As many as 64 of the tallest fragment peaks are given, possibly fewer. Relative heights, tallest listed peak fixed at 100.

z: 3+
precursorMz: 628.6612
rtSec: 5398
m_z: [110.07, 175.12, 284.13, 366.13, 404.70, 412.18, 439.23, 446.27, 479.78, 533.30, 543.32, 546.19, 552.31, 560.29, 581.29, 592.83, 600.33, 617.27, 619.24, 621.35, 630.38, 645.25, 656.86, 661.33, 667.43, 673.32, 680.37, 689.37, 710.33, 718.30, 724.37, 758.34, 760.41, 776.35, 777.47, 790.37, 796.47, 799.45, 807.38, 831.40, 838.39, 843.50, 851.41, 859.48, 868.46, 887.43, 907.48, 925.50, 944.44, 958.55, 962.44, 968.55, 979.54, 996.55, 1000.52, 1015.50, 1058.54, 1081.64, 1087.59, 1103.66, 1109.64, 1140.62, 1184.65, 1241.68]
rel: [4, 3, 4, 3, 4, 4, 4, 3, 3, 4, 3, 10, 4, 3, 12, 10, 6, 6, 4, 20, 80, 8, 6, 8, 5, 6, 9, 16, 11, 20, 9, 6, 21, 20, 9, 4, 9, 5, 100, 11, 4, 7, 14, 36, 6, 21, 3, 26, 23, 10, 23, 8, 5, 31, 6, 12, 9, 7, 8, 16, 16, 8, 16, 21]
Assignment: EATGAAAAGPEVVAHITYR [99%]
Formula: C82H130N24O27 | Calculated monoisotopic mass: 1882.9537 Da | Cleavages seen: 11 of 18 | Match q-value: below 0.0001 | Source protein: RRM domain-containing protein (TGRH88_033340, A0A7J6K7D6) | Taxon: Toxoplasma gondii
Annotated peaks:
110.07,Imm-H
175.12,y1
284.13,b3-H2O
412.18,b5-H2O
439.23,y3
479.78,y8^2
552.31,y4
592.83,y10^2
656.86,y12^2
689.37,y5
760.41,y6
859.48,y7
958.55,y8
1087.59,y9
1184.65,y10
1241.68,y11

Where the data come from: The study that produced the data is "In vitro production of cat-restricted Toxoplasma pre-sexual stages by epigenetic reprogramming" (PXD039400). Species in the dataset: Homo sapiens and Toxoplasma gondii RH. Conditions of this sample: strain: RH AP2XII-1 mAID / AP2XI-2 mAID; material: infected human foreskin fibroblast cells; genotype: AP2XII-1 and AP2XI-2 conditional double knockdown (auxin-inducible degron); treatment: indole-3-acetic acid (AP2 depletion); time: 48 h; medium: DMEM with 10% fetal bovine serum. Peptides were produced with trypsin as the protease. The instrument was Q Exactive HF.